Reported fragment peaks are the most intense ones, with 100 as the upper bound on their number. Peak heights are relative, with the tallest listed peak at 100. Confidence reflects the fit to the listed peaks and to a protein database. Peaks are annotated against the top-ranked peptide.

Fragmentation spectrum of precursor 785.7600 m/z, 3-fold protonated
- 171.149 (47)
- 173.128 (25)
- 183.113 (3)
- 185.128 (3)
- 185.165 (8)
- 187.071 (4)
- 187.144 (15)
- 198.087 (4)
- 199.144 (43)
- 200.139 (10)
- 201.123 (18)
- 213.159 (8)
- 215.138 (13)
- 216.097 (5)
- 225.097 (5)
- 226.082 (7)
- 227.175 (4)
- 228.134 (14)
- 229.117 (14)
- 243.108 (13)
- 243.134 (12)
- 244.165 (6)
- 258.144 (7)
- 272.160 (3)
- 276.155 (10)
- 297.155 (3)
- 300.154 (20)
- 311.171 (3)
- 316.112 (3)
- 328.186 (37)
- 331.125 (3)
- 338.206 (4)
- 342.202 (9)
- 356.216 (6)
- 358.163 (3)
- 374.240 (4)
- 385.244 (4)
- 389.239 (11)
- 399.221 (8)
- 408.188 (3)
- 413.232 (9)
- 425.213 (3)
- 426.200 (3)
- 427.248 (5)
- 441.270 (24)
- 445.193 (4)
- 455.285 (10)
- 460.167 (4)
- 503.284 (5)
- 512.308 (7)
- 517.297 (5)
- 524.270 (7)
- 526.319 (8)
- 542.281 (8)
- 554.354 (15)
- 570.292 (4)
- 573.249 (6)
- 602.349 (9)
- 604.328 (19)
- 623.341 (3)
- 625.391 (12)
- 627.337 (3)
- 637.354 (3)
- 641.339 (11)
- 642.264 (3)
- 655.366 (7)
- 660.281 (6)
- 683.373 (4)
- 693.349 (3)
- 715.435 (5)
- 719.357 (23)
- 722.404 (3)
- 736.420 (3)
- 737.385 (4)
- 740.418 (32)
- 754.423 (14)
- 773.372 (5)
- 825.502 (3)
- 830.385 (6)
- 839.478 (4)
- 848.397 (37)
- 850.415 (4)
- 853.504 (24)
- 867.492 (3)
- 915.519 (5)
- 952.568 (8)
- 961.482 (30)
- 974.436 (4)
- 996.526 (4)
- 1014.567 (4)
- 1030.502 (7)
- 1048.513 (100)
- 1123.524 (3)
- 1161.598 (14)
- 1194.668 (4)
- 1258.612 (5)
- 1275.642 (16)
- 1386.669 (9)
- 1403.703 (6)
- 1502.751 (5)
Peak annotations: {"276.155": "y2", "389.239": "y3", "517.297": "y4", "604.328": "y5", "719.357": "y6", "848.397": "y7", "961.482": "y8", "1048.513": "y9", "1161.598": "y10", "1275.642": "y11", "1403.703": "y12", "199.144": "b2", "328.186": "b3", "441.270": "b4", "554.354": "b5", "625.391": "b6", "740.418": "b7", "853.504": "b8", "952.568": "b9", "1194.668": "b11", "258.144": "y2-H2O", "830.385": "y7-H2O", "1030.502": "y9-H2O", "1258.612": "y11-NH3", "1386.669": "y12-NH3", "693.349": "y12-H2O 2+", "722.404": "b7-H2O", "171.149": "a2", "825.502": "a8", "173.128": "int. IS-CO", "183.113": "int. IS-H2O", "185.128": "int. LA", "185.165": "int. IV-CO", "187.071": "int. AD", "198.087": "int. SQ-H2O", "200.139": "int. VQ-CO", "201.123": "int. IS", "213.159": "int. IV", "215.138": "int. EL-CO", "216.097": "int. SQ", "227.175": "int. LL", "228.134": "int. VQ", "229.117": "int. VE", "243.108": "int. QN", "243.134": "int. EL", "300.154": "int. LAD", "331.125": "int. DSQ", "338.206": "int. ELL-H2O", "342.202": "int. VEL", "356.216": "int. ELL", "358.163": "int. LED", "399.221": "int. ADIV", "445.193": "int. SLED", "455.285": "int. VELL", "460.167": "int. EDSQ"}
Peptide: VVELLADIVQNISLEDSQIEK, secure
Precursor mass error: +0.0 ppm; Matched intensity: 77%

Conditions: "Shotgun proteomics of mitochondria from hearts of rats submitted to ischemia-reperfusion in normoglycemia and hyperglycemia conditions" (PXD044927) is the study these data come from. Material from Rattus norvegicus was analysed. Sample conditions: material: cardiac mitochondria; treatment: ex vivo ischemia-reperfusion; medium: hyperglycemic Krebs-Henseleit buffer. The sample was digested using trypsin. Acquisition was done on Q Exactive HF.